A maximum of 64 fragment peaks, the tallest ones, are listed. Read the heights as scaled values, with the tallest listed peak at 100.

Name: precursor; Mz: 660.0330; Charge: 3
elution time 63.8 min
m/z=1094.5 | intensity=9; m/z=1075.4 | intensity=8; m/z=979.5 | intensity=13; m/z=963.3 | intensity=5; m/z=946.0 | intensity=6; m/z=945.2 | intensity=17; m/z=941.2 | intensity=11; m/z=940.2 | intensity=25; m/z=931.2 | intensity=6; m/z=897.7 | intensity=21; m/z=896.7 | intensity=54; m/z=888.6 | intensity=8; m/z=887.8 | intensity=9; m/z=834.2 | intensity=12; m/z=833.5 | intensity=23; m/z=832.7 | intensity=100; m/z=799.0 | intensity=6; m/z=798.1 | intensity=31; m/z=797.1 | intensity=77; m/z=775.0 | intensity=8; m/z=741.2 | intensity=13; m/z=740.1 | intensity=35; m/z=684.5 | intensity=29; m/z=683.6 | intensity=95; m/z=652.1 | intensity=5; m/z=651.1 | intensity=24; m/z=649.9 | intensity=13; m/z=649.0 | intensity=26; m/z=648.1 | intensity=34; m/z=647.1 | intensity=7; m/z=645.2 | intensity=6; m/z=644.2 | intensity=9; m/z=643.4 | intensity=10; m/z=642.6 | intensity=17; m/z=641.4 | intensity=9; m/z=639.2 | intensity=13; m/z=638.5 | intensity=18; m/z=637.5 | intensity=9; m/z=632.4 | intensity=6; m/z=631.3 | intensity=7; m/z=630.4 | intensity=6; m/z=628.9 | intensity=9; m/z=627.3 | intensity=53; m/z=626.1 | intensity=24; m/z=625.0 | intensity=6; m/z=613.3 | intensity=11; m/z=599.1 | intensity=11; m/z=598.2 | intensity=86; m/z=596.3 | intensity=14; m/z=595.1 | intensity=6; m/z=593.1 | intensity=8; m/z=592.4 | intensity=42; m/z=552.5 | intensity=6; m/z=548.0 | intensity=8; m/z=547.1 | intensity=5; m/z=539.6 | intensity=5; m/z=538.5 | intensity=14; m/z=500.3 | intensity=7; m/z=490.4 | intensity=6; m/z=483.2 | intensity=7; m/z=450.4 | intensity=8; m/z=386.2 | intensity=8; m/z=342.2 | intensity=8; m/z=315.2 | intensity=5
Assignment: VSQANIDM[+15.9949]GFGITKLVIR
ID confidence: high, 99%
Monoisotopic mass: 1977.0717 Da; Matched intensity: 50%; Backbone bonds with an ion: 7 of 17; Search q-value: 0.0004; Observed mass: 1977.077 Da; Order not shown by the fragments: N5-I6, G9-R18
Fragment annotation: b3 (315.2), b4 (386.2), y10^2+ (552.5), b6-NH3 (596.3), y16^3+ (598.2), b6 (613.3), y11^2+ (626.1), y17^3+ (627.3), y12^2+ (683.6), y13^2+ or b14^2+ (740.1), y14^2+ (797.1), y15^2+ (832.7), y16^2+ (896.7), y17^2+ (940.2)

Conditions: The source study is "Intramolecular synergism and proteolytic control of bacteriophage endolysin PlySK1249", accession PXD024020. The study's record names Streptococcus agalactiae FSL S3-026 and Streptococcus dysgalactiae subsp. equisimilis SK1249. Protein digestion was performed with trypsin. Fragment masses are of low resolution, good to about 0.5 m/z.